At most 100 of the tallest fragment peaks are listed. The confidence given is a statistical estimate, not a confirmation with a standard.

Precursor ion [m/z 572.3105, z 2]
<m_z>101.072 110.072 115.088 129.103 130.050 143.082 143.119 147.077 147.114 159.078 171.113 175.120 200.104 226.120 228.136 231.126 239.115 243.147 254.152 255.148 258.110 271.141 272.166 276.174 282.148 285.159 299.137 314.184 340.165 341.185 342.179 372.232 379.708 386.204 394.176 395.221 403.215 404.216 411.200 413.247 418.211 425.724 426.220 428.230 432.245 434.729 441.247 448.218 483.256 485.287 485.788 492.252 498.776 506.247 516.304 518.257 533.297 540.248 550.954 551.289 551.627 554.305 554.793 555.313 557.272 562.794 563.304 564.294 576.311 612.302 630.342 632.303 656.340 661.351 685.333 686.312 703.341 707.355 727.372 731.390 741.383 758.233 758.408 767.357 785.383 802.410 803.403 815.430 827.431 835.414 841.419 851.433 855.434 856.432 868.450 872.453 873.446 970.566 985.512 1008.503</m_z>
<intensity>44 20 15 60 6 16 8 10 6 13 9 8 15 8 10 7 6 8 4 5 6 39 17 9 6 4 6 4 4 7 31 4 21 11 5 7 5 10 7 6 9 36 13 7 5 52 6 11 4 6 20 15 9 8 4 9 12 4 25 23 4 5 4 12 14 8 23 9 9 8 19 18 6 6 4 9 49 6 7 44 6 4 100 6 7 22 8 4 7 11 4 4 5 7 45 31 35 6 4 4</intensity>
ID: FKHTNIMPR - 0.99
Mods: none
Theoretical neutral mass: 1142.6019 Da
Error: +4.0 ppm
Explained intensity: 24%
Bond coverage: 8 of 8
Protein's organism: Acididesulfobacillus acetoxydans
Measured neutral mass: 1142.606 Da
Residues the ladder does not order: none
Peaks accounted for:
imm(H) 110.072
y1+ 175.120
y2-NH3+ 255.148
b2+ 276.174
b3-H2O+ 395.221
y3+ 403.215
y7-H2O++ 425.724
y7-NH3++ 426.220
y7++ 434.729
y8++ 498.776
y4+ 516.304
parent-H2O++ 563.304
y5+ 630.342
y6+ 731.390
y7+ 868.450
b7+ 872.453

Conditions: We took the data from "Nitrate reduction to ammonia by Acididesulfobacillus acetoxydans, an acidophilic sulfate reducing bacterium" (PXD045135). The origin of the sample is Acididesulfobacillus acetoxydans. Recorded for this sample: strain: DSM 29876; material: cells; medium: anoxic basal medium with glycerol and yeast extract; time: mid-exponential phase; treatment: sulfate as electron acceptor (20 mM sulfate). Protein cleavage by trypsin. MS/MS on Orbitrap Exploris 480, fragmentation by HCD.